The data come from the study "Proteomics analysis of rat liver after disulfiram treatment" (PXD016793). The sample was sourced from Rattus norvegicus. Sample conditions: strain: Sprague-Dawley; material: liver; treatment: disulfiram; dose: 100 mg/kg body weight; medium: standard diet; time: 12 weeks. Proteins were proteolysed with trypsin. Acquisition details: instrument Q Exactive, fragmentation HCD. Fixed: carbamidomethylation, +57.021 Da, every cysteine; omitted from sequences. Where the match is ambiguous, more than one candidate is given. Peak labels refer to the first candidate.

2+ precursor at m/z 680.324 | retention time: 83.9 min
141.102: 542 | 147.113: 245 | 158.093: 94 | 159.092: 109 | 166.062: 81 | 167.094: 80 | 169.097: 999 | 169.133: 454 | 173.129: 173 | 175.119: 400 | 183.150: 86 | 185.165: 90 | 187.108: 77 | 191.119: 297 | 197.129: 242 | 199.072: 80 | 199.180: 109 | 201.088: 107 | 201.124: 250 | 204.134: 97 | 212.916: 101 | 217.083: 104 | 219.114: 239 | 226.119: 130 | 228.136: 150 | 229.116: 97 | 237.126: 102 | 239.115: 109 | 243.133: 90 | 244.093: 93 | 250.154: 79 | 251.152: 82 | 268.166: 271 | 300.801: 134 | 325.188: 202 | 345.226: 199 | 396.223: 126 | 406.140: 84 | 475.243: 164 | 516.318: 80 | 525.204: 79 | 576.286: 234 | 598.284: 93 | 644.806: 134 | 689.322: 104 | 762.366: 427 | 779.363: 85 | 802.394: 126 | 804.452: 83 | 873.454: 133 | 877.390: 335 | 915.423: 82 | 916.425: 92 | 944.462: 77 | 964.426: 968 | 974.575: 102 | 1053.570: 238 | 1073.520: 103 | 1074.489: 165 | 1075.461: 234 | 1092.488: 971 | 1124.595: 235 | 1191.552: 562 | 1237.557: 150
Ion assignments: y1 +R (175.119) | y4 +GGW (475.243) | y5 +T (576.286) | y6 +W (762.366) | y7 +D (877.390) | y8 +S (964.426) | y9 +Q (1092.488) | y10 +V (1191.552) | y11^2 +P (644.806) | b2 +AP (169.097) | b3 +V (268.166) | b4 +Q (396.223) | b6 +SD (598.284) | y1-NH3 (158.093) | y9-H2O (1074.489) | y9-NH3 (1075.461) | b3-H2O (250.154) | a2 (141.102) | internal PV-CO (169.133) | internal PV (197.129) | internal VQ (228.136) | internal PVQ (325.188) | Imm-W (159.092)
Proposed sequence: APVQSDWTGGWR, probability 99%
Bonds covered: 9 of 11; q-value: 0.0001; Protein: Trim14 protein (Trim14, B2RYH2); Organism: Rattus norvegicus; Measured neutral mass: 1358.633 Da